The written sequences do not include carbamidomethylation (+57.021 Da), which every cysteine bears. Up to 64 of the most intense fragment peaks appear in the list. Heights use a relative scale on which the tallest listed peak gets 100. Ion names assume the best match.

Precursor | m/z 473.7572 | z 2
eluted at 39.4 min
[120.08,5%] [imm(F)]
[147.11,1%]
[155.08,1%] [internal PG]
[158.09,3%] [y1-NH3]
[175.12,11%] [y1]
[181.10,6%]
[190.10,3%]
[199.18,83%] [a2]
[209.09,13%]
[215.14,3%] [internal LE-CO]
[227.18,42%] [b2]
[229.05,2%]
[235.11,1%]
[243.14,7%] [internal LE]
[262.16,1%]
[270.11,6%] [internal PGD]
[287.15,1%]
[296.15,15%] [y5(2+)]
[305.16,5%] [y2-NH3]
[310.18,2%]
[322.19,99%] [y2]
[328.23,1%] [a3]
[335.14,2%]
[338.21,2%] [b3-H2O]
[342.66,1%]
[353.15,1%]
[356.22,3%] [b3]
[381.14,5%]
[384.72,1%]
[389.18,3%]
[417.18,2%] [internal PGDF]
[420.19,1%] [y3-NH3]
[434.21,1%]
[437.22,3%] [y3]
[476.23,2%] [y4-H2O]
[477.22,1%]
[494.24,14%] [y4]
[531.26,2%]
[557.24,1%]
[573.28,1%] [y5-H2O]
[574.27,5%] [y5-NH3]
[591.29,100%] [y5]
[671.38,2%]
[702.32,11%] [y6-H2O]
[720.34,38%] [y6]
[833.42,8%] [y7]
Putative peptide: LLEPGDFR
Match confidence: near certain, 99%
Elemental formula: C43H67N11O13
Monoisotopic mass: 945.4920 Da
Precursor mass error: +8.3 ppm
Matched intensity: 90%
Backbone bonds with an ion: 7 of 7
From protein: Beta-crystallin B1 (CRYBB1, P53674)
Organism: Homo sapiens
Observed mass: 945.500 Da

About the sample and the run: organism=Homo sapiens. Fragment ions were generated by HCD.